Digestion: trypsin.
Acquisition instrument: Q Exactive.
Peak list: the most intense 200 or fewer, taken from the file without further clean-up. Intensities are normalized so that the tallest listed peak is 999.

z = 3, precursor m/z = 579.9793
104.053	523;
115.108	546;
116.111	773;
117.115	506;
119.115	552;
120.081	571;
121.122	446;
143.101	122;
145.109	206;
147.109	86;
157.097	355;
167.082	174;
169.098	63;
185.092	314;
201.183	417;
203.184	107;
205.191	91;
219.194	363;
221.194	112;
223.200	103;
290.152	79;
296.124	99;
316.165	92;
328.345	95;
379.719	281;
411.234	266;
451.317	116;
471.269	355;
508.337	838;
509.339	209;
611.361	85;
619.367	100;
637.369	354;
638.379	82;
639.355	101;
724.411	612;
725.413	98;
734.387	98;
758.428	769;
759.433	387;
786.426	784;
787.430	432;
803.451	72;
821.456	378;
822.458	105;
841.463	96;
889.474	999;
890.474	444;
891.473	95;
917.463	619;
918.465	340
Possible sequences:
1) ISNRPAFMPSEGK(+304.21) (prob. 0.50)
2) LSNRPAFMPSEGK(+304.21) (prob. 0.50)
The I/L forms fit the peaks equally well.
Interpreted peaks, taking the likeliest candidate:
- 104.053: immonium M
- 115.108: reporter
- 116.111: reporter
- 117.115: reporter
- 119.115: reporter
- 121.122: reporter
- 157.097: internal-PS-CO
- 167.082: internal-PS-H2O
- 169.098: internal-PA
- 185.092: internal-PS
- 316.165: internal-PAF
- 411.234: y5^2+
- 451.317: y1
- 471.269: b4
- 508.337: y2
- 509.339: y2 iso1
- 611.361: a6
- 619.367: y3-H2O
- 639.355: b6
- 724.411: y4
- 725.413: y4 iso1
- 758.428: a7
- 759.433: a7 iso1
- 786.426: b7
- 787.430: b7 iso1
- 803.451: y5-H2O
- 821.456: y5
- 822.458: y5 iso1
- 889.474: a8
- 890.474: a8 iso1
- 891.473: a8 iso2
- 917.463: b8
- 918.465: b8 iso1